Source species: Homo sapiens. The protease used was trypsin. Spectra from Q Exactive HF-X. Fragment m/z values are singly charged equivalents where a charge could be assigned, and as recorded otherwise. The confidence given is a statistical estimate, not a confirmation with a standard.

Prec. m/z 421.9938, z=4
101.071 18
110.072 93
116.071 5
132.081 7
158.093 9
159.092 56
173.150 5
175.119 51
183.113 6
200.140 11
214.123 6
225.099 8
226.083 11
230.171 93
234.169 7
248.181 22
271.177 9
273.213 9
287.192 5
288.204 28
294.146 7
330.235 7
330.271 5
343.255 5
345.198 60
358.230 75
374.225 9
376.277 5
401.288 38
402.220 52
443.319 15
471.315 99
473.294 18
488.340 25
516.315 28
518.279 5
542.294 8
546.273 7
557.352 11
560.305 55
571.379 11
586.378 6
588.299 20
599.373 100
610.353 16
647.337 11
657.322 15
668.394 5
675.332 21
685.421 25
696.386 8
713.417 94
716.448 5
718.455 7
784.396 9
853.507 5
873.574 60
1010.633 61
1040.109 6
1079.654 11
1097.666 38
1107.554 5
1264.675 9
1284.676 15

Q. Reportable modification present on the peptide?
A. Affirmative: a TMT 6/10/11-plex tag on the N-terminus, deamidation on N1 and a TMT 6/10/11-plex tag on K6.

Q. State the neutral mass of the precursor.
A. Result 1683.946 Da; calc: (m/z − 1.00728) × 4.

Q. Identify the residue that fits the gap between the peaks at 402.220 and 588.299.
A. That is a gap of 186.079, so it matches tryptophan (W) (residue mass 186.079).

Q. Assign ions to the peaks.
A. y1 (175.119), y2 (288.204), y3 (401.288), y4 (516.315), y5 (873.574), y6 (1010.633), y7 (1097.666), b1 (345.198), b2 (402.220), b3 (588.299), b4 (675.332), b7 (1284.676), y1-NH3 (158.093), y2-NH3 (271.177), y7-H2O (1079.654), b4-H2O (657.322), a2 (374.225), a3 (560.305), a4 (647.337), SH internal (225.099), K[TMT6plex]D internal (473.294), K[TMT6plex]DL internal (586.378), HK[TMT6plex]D internal (610.353), H immonium (110.072), W immonium (159.092), intact tag (230.171)

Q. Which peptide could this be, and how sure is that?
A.
  [TMT6plex]-N[Deamidated]GWSHK[TMT6plex]DLLR	99%

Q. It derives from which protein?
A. RNA-binding protein RO60 (RO60, P10155), residues 175 to 184.

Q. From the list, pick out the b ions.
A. b1, b2, b3, b4 and b7.